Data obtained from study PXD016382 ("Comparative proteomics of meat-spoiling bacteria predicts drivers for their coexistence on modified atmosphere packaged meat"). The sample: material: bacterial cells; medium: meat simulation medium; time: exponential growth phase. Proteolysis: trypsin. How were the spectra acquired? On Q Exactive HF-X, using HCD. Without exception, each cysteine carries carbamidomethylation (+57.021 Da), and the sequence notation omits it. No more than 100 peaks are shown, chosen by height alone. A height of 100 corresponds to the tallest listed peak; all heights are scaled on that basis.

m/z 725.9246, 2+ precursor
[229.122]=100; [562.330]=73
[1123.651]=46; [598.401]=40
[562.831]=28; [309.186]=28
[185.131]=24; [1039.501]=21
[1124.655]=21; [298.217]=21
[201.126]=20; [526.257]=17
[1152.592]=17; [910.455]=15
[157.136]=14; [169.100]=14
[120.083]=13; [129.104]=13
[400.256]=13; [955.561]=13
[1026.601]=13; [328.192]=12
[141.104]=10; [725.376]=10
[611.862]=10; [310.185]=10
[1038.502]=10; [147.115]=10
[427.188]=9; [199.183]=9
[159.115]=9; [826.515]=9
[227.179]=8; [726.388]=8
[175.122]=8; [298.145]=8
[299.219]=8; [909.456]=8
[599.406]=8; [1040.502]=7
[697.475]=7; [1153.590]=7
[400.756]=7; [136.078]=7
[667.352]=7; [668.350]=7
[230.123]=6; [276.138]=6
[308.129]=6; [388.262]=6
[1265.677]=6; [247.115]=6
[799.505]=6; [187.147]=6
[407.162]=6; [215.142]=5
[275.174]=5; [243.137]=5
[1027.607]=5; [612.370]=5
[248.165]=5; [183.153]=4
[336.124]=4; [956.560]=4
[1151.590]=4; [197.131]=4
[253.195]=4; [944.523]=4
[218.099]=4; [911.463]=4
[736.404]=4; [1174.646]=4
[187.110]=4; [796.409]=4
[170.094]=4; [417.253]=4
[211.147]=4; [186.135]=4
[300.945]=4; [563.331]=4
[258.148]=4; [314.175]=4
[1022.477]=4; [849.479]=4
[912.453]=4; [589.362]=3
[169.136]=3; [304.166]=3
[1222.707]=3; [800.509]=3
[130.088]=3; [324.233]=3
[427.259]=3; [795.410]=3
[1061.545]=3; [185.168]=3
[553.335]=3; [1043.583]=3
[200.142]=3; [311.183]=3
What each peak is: 147.115 y1 +K | 275.174 y2 +Q | 388.262 y3 +I | 598.401 y5 +PI | 697.475 y6 +V | 826.515 y7 +E | 955.561 y8 +E | 1026.601 y9 +A | 1123.651 y10 +P | 562.330 y10^2 | 611.862 y11^2 +V | 229.122 b2 +VE | 328.192 b3 +V | 129.104 y1-H2O | 130.088 y1-NH3 | 258.148 y2-NH3 | 310.185 b3-H2O | 201.126 a2 | 141.104 internal-PA-CO | 169.100 internal-PA | 169.136 internal-VP-CO | 183.153 internal-PI-CO | 197.131 internal-VP | 199.183 internal-II-CO | 211.147 internal-PI | 227.179 internal-II | 298.145 internal-PAE | 324.233 internal-PII | 427.188 internal-PAEE | 526.257 internal-PAEEV | 230.123 b2 13C | 562.831 y10^2 13C | 563.331 y10^2 13C2 | 599.406 y5 13C | 956.560 y8 13C | 1027.607 y9 13C | 1124.655 y10 13C
Top candidate: VEVPAEEVPIIQK (prob. 99%)
Mods: none
Chemical formula: C66H111N15O21
Error: +18.4 ppm
Matched intensity: 56%
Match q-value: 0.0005
Protein's organism: Brochothrix thermosphacta
Specificity: one end was not made by the enzyme